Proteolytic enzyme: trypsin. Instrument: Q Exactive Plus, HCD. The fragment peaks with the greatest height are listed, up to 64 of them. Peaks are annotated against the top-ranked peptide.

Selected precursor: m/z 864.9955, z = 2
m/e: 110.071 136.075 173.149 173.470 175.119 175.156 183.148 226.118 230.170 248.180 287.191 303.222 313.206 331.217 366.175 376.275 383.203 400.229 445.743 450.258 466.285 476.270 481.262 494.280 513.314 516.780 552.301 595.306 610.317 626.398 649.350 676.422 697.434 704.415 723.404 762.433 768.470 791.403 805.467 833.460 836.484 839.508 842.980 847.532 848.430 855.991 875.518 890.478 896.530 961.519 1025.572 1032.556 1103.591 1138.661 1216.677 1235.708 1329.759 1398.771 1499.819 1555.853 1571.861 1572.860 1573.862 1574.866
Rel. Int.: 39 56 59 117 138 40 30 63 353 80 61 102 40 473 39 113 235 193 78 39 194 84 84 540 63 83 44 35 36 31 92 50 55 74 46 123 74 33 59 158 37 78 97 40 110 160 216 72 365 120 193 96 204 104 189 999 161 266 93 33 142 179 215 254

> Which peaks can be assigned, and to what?
| m/z | ion |
|---|---|
| 136.075 | Y immonium |
| 175.119 | y1 |
| 226.118 | internal PQ |
| 230.170 | cleaved tag |
| 303.222 | a1 |
| 331.217 | b1 |
| 383.203 | y3-17 |
| 400.229 | y3 |
| 466.285 | a2 |
| 476.270 | b2-18 |
| 494.280 | b2 |
| 513.314 | y4 |
| 626.398 | y5 |
| 676.422 | a4 |
| 697.434 | y6 |
| 704.415 | b4 |
| 768.470 | y7 |
| 805.467 | a5 |
| 833.460 | b5 |
| 839.508 | y8 |
| 855.991 | p-18^2 |
| 890.478 | b6 |
| 896.530 | y9 |
| 961.519 | b7 |
| 1025.572 | y10 |
| 1032.556 | b8 |
| 1103.591 | b9 |
| 1138.661 | y11 |
| 1216.677 | b10 |
| 1235.708 | y12 |
| 1329.759 | b11 |
| 1398.771 | y13 |

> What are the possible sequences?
{"[TMT6plex]-TYPLEGAAALLPQR": "99%"}

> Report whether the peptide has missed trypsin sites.
None present.